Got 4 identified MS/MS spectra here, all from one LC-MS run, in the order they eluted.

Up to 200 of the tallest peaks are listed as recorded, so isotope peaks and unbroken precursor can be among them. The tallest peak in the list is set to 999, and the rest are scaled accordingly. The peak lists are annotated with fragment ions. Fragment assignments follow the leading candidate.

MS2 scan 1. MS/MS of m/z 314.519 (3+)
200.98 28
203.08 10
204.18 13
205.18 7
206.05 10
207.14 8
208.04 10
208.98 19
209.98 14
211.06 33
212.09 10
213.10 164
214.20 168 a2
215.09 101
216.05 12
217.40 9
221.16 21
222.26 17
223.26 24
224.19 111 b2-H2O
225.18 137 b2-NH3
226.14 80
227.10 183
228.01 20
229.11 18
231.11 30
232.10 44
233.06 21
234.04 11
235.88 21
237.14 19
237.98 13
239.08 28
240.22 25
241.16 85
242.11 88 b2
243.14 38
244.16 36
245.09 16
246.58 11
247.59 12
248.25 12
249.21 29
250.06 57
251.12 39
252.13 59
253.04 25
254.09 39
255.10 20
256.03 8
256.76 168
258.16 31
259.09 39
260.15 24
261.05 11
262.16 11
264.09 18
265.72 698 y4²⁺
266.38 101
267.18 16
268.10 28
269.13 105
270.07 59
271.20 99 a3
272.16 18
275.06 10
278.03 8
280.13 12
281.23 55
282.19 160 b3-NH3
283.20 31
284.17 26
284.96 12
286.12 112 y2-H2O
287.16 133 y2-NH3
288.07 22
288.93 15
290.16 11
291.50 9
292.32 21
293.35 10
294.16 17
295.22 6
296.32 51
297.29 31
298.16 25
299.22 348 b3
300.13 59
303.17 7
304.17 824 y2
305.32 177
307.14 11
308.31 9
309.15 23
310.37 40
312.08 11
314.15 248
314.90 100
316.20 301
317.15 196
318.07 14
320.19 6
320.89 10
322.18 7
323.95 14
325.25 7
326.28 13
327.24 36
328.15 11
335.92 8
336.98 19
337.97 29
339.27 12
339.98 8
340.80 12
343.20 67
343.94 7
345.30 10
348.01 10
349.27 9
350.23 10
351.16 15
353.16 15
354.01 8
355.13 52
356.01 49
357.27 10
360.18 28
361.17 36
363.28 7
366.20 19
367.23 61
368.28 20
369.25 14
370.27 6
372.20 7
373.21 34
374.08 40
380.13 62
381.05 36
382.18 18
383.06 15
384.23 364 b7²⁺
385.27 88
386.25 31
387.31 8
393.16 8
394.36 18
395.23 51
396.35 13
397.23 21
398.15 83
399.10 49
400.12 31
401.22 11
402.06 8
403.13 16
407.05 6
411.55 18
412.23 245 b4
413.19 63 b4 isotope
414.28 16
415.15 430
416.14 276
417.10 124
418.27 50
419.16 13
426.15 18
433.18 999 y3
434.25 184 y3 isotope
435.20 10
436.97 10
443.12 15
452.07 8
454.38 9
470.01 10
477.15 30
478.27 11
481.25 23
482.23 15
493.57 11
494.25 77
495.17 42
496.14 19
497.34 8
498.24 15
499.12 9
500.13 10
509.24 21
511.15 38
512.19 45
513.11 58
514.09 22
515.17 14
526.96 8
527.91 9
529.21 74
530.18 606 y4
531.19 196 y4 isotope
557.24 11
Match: KIGIPEER
Est. probability: 98%
Other possibilities: n/a
Molecular formula: C41H72N12O13

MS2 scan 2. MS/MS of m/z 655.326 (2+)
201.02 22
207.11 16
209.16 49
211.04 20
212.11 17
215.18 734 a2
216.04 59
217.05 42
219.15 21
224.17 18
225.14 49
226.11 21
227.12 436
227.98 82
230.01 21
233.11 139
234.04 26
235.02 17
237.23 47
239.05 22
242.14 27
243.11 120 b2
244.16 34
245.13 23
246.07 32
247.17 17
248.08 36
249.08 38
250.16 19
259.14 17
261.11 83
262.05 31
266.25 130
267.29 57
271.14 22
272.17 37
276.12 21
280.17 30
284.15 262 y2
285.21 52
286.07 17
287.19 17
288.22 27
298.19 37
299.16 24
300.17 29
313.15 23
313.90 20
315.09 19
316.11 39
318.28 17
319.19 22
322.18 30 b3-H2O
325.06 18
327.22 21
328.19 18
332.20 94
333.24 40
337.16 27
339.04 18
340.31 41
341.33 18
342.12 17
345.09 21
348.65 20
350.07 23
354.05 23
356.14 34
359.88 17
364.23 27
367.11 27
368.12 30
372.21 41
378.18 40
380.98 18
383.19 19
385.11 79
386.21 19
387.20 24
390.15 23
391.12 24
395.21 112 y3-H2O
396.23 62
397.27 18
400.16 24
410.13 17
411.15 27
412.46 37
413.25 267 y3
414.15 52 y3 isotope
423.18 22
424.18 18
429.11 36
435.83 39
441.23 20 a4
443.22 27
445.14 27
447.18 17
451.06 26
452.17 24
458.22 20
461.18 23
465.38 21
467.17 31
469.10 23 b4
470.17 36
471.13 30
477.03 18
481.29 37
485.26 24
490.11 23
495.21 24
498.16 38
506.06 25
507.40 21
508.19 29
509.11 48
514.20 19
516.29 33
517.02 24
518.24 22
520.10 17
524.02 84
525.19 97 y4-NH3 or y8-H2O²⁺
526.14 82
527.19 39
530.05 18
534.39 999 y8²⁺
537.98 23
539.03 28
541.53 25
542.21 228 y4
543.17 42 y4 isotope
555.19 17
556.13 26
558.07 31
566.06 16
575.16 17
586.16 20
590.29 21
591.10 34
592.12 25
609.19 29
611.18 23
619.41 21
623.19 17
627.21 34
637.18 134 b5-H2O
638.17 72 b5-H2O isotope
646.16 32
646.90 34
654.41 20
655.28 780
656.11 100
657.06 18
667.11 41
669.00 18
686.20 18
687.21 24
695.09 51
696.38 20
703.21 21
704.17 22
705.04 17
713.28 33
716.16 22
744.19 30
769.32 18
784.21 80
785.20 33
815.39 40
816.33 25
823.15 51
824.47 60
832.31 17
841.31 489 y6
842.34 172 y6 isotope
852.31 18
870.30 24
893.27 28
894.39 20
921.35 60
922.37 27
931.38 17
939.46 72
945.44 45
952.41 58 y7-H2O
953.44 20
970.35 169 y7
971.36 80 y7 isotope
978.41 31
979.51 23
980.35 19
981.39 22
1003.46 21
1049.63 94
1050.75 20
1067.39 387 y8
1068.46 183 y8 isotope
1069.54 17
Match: ELPEWIEEHK
Est. probability: 99%
Other possibilities: n/a
Molecular formula: C60H88N14O19

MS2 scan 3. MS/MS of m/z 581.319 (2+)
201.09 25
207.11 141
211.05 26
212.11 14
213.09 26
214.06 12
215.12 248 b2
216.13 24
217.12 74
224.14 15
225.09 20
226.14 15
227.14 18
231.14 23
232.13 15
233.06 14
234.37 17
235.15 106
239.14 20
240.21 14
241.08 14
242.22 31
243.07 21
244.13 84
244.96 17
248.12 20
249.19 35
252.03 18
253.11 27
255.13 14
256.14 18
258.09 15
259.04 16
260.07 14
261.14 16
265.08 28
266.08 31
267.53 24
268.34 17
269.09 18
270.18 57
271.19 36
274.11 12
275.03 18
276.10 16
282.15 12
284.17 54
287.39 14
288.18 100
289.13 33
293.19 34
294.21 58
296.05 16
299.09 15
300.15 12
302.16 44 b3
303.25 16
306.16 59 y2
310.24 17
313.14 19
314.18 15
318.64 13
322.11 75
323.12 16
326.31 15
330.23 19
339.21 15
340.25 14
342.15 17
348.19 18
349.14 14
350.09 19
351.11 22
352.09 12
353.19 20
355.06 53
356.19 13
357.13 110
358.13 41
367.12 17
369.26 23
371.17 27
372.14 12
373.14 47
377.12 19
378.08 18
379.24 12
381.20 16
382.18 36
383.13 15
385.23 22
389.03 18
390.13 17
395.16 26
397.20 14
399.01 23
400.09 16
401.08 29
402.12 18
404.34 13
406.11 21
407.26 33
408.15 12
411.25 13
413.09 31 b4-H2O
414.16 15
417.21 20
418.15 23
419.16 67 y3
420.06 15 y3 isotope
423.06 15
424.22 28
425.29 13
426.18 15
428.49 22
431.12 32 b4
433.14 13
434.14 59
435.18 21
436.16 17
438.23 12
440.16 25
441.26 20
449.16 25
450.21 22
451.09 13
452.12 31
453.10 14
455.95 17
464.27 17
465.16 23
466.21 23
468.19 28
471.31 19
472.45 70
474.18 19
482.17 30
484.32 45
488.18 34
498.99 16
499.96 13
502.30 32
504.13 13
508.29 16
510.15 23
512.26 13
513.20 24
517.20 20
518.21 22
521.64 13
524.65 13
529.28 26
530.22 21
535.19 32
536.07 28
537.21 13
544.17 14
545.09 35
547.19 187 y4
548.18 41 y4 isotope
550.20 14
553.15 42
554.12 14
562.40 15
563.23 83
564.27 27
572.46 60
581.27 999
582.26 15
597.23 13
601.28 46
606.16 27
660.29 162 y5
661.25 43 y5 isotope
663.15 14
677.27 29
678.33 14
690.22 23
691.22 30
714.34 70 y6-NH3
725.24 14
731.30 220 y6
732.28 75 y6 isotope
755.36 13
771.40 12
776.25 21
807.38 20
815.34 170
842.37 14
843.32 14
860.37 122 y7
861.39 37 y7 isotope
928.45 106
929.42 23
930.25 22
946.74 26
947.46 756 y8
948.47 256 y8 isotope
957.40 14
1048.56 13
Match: TLSEAIQLMR
Est. probability: 99%
Other possibilities: n/a
Molecular formula: C49H88N14O16S

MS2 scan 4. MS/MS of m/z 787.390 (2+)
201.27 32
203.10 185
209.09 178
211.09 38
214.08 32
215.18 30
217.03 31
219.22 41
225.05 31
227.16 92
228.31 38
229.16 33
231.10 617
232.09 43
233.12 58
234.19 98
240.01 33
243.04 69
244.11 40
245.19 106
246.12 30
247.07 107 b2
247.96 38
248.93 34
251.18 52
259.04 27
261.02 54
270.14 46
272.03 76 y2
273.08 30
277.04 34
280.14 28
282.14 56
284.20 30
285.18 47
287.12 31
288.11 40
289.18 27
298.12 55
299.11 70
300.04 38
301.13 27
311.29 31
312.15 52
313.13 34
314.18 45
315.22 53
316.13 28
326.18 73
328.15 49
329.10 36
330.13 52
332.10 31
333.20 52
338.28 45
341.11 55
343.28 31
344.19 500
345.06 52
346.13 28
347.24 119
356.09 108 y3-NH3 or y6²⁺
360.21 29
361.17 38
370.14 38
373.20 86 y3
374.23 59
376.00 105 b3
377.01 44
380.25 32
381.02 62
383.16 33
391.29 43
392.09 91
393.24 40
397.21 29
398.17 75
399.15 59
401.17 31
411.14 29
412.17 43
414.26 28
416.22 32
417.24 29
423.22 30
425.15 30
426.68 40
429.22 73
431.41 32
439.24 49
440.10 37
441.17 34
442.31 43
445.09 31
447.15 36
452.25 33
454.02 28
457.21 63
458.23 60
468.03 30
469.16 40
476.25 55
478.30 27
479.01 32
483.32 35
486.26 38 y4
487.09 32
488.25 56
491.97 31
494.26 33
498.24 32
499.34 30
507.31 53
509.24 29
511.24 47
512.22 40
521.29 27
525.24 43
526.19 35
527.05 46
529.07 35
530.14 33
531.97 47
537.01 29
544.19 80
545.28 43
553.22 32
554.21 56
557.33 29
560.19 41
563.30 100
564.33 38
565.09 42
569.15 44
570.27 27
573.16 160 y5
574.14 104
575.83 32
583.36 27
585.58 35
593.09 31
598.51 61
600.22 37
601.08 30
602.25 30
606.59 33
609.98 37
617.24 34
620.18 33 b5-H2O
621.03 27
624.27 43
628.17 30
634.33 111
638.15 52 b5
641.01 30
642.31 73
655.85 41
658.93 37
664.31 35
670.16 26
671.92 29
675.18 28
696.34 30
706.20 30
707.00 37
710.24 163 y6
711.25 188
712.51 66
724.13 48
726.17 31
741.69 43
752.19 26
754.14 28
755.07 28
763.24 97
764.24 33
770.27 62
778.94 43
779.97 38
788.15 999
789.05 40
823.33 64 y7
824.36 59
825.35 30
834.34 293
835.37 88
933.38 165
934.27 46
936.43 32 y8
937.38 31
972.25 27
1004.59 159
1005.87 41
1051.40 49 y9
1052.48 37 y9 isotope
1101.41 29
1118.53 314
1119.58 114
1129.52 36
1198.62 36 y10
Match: MDEFDLIHSITPR
Est. probability: 90%
Other possibilities: n/a
Molecular formula: C69H108N18O22S

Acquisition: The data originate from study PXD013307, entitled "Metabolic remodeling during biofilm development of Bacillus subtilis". Sample organism: Bacillus subtilis subsp. subtilis NCIB 3610 = ATCC 6051 = DSM 10. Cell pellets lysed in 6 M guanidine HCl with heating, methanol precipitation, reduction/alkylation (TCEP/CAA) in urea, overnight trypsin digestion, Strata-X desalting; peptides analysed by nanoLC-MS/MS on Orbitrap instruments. Sample details: strain: NCIB 3610; material: pellicle biofilm cells; time: 32 h. Digestion was done with trypsin. Ion dissociation was performed by HCD. Low-resolution MS/MS; allow 0.5 m/z on fragment masses.